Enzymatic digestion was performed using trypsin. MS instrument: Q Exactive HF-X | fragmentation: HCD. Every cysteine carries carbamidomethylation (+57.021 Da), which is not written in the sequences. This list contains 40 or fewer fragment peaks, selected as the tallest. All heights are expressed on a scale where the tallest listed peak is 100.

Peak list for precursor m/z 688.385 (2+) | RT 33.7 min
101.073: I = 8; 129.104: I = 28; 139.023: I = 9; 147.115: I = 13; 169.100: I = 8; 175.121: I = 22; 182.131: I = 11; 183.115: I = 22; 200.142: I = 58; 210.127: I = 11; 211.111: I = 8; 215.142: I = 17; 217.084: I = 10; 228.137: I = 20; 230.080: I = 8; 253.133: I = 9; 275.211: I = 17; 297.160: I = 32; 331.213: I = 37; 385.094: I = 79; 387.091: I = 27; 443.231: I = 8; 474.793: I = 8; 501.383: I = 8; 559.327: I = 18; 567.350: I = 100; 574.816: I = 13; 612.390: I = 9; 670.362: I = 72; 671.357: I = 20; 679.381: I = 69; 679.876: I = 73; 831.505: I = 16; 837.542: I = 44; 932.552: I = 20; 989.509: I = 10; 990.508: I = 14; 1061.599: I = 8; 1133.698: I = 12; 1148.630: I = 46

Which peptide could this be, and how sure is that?
1. QVSETTNDLLKK, 0.99

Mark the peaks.
- 147.115: y1
- 275.211: y2
- 501.383: y4
- 831.505: y7
- 932.552: y8
- 1061.599: y9
- 1148.630: y10
- 574.816: y10(2+)
- 228.137: b2
- 129.104: y1-H2O
- 210.127: b2-H2O
- 211.111: b2-NH3
- 297.160: b3-H2O
- 101.073: a1
- 200.142: a2
- 679.381: prec-H2O(2+)
- 679.876: prec-NH3(2+)

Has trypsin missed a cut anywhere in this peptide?
1, C-terminal to K11.

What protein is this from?
Toxic anion resistance protein (CKN69_12055, A0A2R8A1V5, Carnobacterium divergens), residues 316 to 327 (shared; other genes: 2).

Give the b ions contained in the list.
b2.

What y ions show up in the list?
y1, y2, y4, y7, y8, y9 and y10.